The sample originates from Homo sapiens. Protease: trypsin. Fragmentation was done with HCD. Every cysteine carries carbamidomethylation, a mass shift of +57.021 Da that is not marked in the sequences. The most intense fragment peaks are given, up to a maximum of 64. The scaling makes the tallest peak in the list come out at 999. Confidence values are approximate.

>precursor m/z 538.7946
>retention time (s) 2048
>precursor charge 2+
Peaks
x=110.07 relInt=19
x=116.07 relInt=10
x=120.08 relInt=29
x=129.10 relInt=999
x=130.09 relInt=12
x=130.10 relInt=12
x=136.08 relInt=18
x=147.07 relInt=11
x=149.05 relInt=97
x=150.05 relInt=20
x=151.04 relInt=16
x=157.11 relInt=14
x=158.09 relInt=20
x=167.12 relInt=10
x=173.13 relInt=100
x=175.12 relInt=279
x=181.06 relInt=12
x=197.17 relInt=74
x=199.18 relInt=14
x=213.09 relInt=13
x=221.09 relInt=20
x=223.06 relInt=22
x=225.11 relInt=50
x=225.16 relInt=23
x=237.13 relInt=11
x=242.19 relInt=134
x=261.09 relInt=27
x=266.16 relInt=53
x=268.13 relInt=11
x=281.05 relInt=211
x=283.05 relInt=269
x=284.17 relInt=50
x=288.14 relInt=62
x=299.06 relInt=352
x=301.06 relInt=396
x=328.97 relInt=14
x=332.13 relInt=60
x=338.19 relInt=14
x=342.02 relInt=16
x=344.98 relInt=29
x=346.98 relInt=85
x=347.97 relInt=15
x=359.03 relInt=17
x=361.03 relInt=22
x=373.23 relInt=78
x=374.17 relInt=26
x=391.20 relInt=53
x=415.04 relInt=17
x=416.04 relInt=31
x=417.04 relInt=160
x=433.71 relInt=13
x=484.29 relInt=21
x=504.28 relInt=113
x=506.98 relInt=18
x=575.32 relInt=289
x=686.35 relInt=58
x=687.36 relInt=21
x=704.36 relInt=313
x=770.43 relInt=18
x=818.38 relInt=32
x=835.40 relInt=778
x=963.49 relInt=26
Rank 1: LKMEALTDR [99%]
PTMs: none; Theoretical neutral mass: 1075.5696 Da; Matched intensity: 40%; Source protein: Cell cycle checkpoint protein RAD17 (RAD17, O75943); Location: 596-604; Organism: Homo sapiens; Measured neutral mass: 1075.575 Da
Labelled peaks: y1-18 at 157.11, y1-17 at 158.09, y1 at 175.12, b2-17 at 225.16, b2 at 242.19, internal MEA at 332.13, b3 at 373.23, y3-17 at 374.17, y3 at 391.20, y4 at 504.28, y5 at 575.32, y6-18 at 686.35, y6 at 704.36, y7-17 at 818.38, y7 at 835.40, y8 at 963.49